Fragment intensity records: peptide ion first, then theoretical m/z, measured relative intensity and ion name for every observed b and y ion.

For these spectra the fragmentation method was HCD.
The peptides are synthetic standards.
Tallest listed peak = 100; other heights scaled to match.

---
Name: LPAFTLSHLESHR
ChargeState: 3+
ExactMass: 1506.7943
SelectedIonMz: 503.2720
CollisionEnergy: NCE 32
moz: [1226.628,1079.559,978.512,865.427,778.395,697.862,649.336,641.337,613.817,540.283,530.297,528.253,489.759,434.240,433.217,429.250,399.210,389.701,321.172,312.178,282.181,211.144,175.119]
relInt: [2,7,9,25,15,43,100,30,81,35,2,27,14,4,15,27,16,11,3,3,3,11,12]
assignment: ["y10","y9","y8","y7","y6","y12(2+)","y11(2+)","y5","y10(2+)","y9(2+)","b5","y4","y8(2+)","b8(2+)","y7(2+)","b4","y3","y6(2+)","y5(2+)","y2","b3","b2","y1"]

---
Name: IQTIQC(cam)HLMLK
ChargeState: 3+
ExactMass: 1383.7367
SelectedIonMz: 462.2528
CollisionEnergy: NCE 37
moz: [1042.554,929.470,801.411,641.380,521.780,504.321,465.238,401.209,391.237,343.198,321.194,260.197,242.150,147.113]
relInt: [11,33,45,35,8,38,3,4,49,16,3,61,42,100]
assignment: ["y8","y7","y6","y5","y8(2+)","y4","y7(2+)","y6(2+)","y3","b3","y5(2+)","y2","b2","y1"]

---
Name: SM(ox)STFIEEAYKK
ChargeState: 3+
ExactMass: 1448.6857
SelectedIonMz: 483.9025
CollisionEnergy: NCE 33
moz: [1215.626,1128.594,1027.546,880.477,812.349,767.393,683.307,681.834,638.351,608.316,570.223,564.800,514.277,509.308,440.742,438.271,423.154,384.200,322.107,319.679,275.208,255.158,235.075,219.639,147.113]
relInt: [1,2,19,38,1,100,4,2,64,26,18,10,30,54,12,40,12,6,9,5,51,10,60,2,31]
assignment: ["y10","y9","y8","y7","b7","y6","b6","y11(2+)","y5","y10(2+)","b5","y9(2+)","y8(2+)","y4","y7(2+)","y3","b4","y6(2+)","b3","y5(2+)","y2","y4(2+)","b2","y3(2+)","y1"]

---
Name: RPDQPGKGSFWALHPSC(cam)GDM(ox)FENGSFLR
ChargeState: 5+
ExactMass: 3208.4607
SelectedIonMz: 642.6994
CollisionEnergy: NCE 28
moz: [1047.484,969.479,822.410,789.402,747.670,720.873,698.659,693.368,664.331,660.316,651.321,641.309,628.812,587.966,579.325,535.773,522.303,497.247,462.238,435.271,369.188,288.203,254.161,249.127,175.119]
relInt: [19,10,20,35,19,13,100,94,15,13,12,11,7,5,40,6,14,15,5,10,13,9,6,7,27]
assignment: ["b19(2+)","y8","y7","b14(2+)","b20(3+)","b13(2+)","b19(3+)","y6","b12(2+)","b18(3+)","b6","b17(3+)","b11(2+)","b16(3+)","y5","b10(2+)","y4","b4","b9(2+)","y3","b3","y2","b2","b4(2+)","y1"]

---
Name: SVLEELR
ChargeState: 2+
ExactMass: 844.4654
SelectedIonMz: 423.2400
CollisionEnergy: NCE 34
moz: [758.441,659.372,546.288,417.246,330.190,300.192,288.203,187.108,175.119]
relInt: [1,100,40,20,2,1,22,24,15]
assignment: ["y6","y5","y4","y3","y5(2+)","b3","y2","b2","y1"]

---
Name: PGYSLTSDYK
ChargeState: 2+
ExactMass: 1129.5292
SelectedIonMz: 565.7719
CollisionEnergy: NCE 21
moz: [1033.484,976.462,821.368,813.399,613.283,405.177,318.145,310.176,155.081,147.113]
relInt: [39,32,77,32,29,13,19,100,24,18]
assignment: ["y9","y8","b8","y7","y5","b4","b3","y2","b2","y1"]

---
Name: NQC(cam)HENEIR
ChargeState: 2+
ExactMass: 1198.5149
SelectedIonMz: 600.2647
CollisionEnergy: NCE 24
moz: [1085.479,957.421,912.326,797.390,660.331,543.243,531.289,479.214,417.246,403.139,288.203,243.109,175.119]
relInt: [13,9,6,7,4,100,4,7,2,2,8,6,4]
assignment: ["y8","y7","b7","y6","y5","y8(2+)","y4","y7(2+)","y3","b3","y2","b2","y1"]

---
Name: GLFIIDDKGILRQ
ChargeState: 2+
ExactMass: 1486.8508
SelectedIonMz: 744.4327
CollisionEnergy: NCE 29
moz: [1341.789,1317.753,1185.688,1170.684,1072.604,1057.600,959.520,944.516,902.498,829.489,774.403,715.922,714.462,671.398,659.380,659.376,586.367,585.846,544.349,529.304,472.762,431.265,416.262,415.248,357.735,318.181,303.178,171.113,147.076]
relInt: [1,4,1,12,2,42,1,37,1,17,2,3,25,14,42,42,34,27,7,20,5,40,10,3,1,100,7,9,2]
assignment: ["b12","y11","b11","y10","b10","y9","b9","y8","b8","y7","b7","y12(2+)","y6","b12(2+)","y11(2+)","b6","y5","y10(2+)","b5","y9(2+)","y8(2+)","b4","y3","y7(2+)","y6(2+)","b3","y2","b2","y1"]

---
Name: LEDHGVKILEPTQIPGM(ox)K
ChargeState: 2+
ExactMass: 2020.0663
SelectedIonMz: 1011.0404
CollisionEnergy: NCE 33
moz: [1573.858,1460.774,1370.771,1242.676,1134.615,1129.592,1005.573,892.489,887.466,832.464,787.433,779.405,730.891,651.310,561.307,552.241,495.220,448.222,351.170,294.148]
relInt: [13,6,2,2,25,2,17,12,11,5,3,13,8,29,6,14,8,100,6,8]
assignment: ["b14","b13","y12","y11","b10","y10","b9","b8","y8","y15(2+)","b14(2+)","b7","b13(2+)","b6","y5","b5","b4","y4","y3","y2"]

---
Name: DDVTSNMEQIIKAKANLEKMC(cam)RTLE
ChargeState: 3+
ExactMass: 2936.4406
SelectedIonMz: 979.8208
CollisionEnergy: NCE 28
moz: [1364.666,1304.666,1293.629,1288.635,1254.143,1210.627,1153.605,1088.085,1066.502,1023.564,959.534,937.459,936.480,902.992,846.450,822.917,809.364,782.403,763.293,746.884,682.837,678.324,647.318,632.252,431.177,330.130,261.145,231.061,148.060]
relInt: [9,100,10,12,95,54,63,87,20,45,35,31,13,36,58,10,25,37,19,22,17,13,9,7,60,69,8,43,10]
assignment: ["y11","y22(2+)","y10","b22(2+)","y21(2+)","y20(2+)","y19(2+)","y18(2+)","y8","y17(2+)","y16(2+)","y7","b17(2+)","y15(2+)","y14(2+)","b15(2+)","y6","y13(2+)","b7","y12(2+)","y11(2+)","y5","y10(2+)","b6","b4","b3","y2","b2","y1"]

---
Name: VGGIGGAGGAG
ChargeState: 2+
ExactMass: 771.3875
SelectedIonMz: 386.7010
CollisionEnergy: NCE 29
moz: [626.326,569.304,512.283,446.199,441.246,332.156,327.203,261.119,214.119,204.098,157.097,147.076]
relInt: [43,11,16,9,33,8,8,18,33,15,23,100]
assignment: ["b9","b8","b7","y7","b6","y5","b4","y4","b3","y3","b2","y2"]

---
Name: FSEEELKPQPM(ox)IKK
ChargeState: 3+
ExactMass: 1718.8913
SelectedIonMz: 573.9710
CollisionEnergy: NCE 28
moz: [1098.670,985.586,857.491,786.919,743.403,723.353,678.881,632.380,622.235,614.360,549.839,544.767,493.297,493.193,429.249,388.292,364.150,316.694,275.208,235.108,147.113]
relInt: [1,3,26,100,92,1,45,11,2,20,13,1,10,3,10,1,3,2,3,30,7]
assignment: ["y9","y8","y7","y13(2+)","y12(2+)","b12(2+)","y11(2+)","y5","b5","y10(2+)","y9(2+)","b9(2+)","y8(2+)","b4","y7(2+)","y3","b3","y5(2+)","y2","b2","y1"]